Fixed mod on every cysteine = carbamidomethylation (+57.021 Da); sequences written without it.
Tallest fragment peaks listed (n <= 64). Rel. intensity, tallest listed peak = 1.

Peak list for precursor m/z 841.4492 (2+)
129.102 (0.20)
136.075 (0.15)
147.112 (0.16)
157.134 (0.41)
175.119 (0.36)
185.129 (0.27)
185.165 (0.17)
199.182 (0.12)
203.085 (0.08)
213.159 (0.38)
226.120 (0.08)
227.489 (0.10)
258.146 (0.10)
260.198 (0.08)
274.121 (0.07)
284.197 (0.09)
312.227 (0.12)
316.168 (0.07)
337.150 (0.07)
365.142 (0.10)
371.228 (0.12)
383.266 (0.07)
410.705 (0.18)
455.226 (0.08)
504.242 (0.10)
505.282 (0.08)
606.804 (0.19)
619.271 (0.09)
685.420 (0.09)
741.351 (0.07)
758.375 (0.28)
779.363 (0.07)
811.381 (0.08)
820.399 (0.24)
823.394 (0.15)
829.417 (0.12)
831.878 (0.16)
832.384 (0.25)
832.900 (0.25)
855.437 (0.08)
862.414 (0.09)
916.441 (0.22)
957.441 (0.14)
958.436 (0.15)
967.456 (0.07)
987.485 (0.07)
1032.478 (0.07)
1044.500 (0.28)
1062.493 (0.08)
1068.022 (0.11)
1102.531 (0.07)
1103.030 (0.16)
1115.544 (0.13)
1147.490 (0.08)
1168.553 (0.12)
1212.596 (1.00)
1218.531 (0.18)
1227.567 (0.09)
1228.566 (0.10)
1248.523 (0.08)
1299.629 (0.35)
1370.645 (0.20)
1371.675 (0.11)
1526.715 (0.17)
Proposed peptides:
1. LVVASPAGASAPQATGER (prob. 0.99)
Monoisotopic mass: 1680.8795 Da
Bonds covered: 11 of 17
Protein: A-kinase anchoring protein 13 (AKAP13, A0A3Q1MRE3)
Position in protein: 534-551
Protein's organism: Bos taurus
Stretches of unproven order: L1-V2, P12-E17
Peak labels:
y1+	175.119
a2+	185.165
b2+	213.159
int PAG	226.120
int VAS	258.146
b3+	312.227
b4+	383.266
int PQATG	455.226
y13++	606.804
y7-NH3+	741.351
y7+	758.375
y8+	829.417
y9+	916.441
y10+	987.485
y11+	1044.500
y12+	1115.544
y13+	1212.596
y14+	1299.629

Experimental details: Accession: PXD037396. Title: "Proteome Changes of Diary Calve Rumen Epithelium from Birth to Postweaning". The material is from Bos taurus. Conditions of this sample: strain: Holstein; material: rumen epithelium. The protein sample was treated with trypsin for digestion. Which instrument and fragmentation? Q Exactive HF and HCD.